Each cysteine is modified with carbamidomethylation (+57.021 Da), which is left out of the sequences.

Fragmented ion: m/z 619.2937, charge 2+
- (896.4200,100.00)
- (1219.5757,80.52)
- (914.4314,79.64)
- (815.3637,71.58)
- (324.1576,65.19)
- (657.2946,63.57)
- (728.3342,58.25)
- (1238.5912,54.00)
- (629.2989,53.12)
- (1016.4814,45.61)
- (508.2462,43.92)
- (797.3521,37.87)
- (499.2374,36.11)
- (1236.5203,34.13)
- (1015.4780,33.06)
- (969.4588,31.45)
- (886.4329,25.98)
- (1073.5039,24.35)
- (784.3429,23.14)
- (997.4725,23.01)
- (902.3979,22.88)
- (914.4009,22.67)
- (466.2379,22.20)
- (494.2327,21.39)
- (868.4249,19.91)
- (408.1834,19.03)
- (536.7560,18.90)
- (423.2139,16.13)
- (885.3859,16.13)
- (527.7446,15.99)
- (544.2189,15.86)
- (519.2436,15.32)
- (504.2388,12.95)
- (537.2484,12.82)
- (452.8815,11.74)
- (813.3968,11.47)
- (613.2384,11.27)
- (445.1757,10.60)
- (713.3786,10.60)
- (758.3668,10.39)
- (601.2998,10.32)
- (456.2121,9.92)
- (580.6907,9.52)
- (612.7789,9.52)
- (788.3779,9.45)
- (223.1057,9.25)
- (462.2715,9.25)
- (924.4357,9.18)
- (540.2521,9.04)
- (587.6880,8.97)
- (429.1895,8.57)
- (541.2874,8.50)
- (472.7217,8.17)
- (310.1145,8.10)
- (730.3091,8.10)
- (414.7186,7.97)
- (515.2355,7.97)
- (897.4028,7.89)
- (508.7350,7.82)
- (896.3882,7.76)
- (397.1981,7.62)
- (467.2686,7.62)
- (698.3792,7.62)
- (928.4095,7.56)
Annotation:
ion	m/z
y2	223.1057
y3	324.1576
y4	423.2139
b5	494.2327
b6	657.2946
b7	728.3342
b8	815.3637
b8(2+)	408.1834
b9	914.4314
b10	1015.4780
b10(2+)	508.2462
b11(2+)	536.7560
b8-H2O	797.3521
b9-H2O	896.4200
b10-H2O	997.4725
b10-H2O(2+)	499.2374
b11-H2O(2+)	527.7446
a5	466.2379
a6	629.2989
a9	886.4329
internal DGH	310.1145
Proposed sequence: LADGHYASVTGF
Conf.: 99%
Could also be: none close
Modified residues: none; Monoisotopic mass: 1236.5775 Da; Matched intensity: 55%; Backbone bonds with an ion: 7 of 11; Source protein: TonB-dependent receptor (Amuc_1684, B2UM58); Species: Akkermansia muciniphila; Neutral mass: 1236.573 Da; Specificity: one end was not made by the enzyme; Order not fixed by the main ion series: L1-H5

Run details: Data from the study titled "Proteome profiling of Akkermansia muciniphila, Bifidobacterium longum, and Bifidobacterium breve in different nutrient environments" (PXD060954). Sample origin: Akkermansia muciniphila ATCC BAA-835. Digest: trypsin. MS used: timsTOF Pro.